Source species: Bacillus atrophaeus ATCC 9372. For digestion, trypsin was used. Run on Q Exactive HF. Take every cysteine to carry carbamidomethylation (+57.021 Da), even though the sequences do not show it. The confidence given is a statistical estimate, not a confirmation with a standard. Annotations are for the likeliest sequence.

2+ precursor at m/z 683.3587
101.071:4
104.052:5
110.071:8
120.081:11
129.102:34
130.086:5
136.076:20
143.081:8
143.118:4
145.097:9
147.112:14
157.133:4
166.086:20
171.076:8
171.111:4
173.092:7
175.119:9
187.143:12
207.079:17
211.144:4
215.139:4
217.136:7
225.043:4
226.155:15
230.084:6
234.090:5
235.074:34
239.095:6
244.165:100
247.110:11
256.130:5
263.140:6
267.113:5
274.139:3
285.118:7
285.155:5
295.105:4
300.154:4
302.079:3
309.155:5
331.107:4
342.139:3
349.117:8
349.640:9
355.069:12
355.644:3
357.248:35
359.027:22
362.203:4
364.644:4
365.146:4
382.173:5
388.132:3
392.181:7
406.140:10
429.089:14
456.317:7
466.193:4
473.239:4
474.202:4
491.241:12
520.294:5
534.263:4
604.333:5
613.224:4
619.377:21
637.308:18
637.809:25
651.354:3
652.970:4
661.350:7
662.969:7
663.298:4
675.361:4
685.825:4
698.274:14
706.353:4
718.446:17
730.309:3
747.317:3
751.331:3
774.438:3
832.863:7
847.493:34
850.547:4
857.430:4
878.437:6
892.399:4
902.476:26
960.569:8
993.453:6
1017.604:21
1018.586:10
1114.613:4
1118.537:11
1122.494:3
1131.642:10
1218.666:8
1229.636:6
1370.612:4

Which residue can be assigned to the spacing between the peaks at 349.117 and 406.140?
With a residue mass of 57.021, glycine (G) matches the gap of 57.023.

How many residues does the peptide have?
12 residues long.

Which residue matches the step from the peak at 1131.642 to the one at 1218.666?
The separation is 87.024, consistent with serine (S) at residue mass 87.032.

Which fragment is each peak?
* 104.05 = immonium M
* 129.10 = y1-H2O
* 130.09 = y1-NH3
* 136.08 = immonium Y
* 143.12 = int(GL-CO)
* 147.11 = y1
* 171.08 = b2-CH4SO
* 171.11 = int(GL)
* 207.08 = a2
* 211.14 = int(LP)
* 226.16 = y2-H2O
* 235.07 = b2
* 244.17 = y2
* 263.14 = int(VY)
* 285.12 = b3-CH4SO
* 285.16 = int(NGL)
* 300.15 = int(GLE)
* 331.11 = b3-H2O
* 342.14 = b4-CH4SO
* 349.12 = b3
* 357.25 = y3
* 362.20 = int(VYV)
* 388.13 = b4-H2O
* 392.18 = int(EVY)
* 406.14 = b4
* 456.32 = y4
* 619.38 = y5
* 651.35 = precursor-CH4SO++
* 718.45 = y6
* 730.31 = b7-NH3
* 847.49 = y7
* 892.40 = b8-H2O
* 960.57 = y8
* 1017.60 = y9
* 1114.61 = y10-NH3
* 1131.64 = y10
* 1218.67 = y11

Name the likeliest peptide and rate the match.
M(ox)SNGLEVYVLPK
Est. probability: 99%